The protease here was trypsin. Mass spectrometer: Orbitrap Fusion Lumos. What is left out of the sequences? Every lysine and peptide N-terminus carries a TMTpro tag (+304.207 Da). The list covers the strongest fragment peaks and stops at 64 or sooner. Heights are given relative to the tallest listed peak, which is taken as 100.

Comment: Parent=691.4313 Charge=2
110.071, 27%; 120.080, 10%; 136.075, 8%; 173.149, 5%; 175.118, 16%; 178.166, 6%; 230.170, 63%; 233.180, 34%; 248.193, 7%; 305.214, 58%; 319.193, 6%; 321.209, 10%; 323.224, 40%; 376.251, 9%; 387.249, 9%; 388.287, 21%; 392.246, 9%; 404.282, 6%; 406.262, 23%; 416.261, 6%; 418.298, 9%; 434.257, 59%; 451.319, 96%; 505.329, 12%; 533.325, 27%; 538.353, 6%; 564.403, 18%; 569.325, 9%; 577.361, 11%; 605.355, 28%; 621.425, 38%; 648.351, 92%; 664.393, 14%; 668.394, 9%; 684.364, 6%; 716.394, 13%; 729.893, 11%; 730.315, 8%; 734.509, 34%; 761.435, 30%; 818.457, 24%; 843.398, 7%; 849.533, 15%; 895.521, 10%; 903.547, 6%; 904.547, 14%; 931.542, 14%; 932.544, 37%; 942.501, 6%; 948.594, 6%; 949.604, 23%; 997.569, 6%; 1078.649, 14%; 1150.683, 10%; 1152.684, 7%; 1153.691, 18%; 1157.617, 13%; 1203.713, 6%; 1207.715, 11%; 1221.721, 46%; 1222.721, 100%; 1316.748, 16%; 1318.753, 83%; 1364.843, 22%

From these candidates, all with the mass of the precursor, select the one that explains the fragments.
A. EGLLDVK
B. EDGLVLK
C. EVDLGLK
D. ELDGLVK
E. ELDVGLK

C fits best. Matched b and y ions by option: 4 for A, 6 for B, 11 for C, 4 for D and 8 for E.

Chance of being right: 0.99
Fragment assignments: {"305.214": "cleaved tag", "406.262": "a(1)", "434.257": "b(1)", "451.319": "y(1)", "505.329": "a(2)", "533.325": "b(2)", "564.403": "y(2)", "621.425": "y(3)", "648.351": "b(3)", "734.509": "y(4)", "761.435": "b(4)", "818.457": "b(5)", "849.533": "y(5)", "903.547": "a(6)", "931.542": "b(6)"}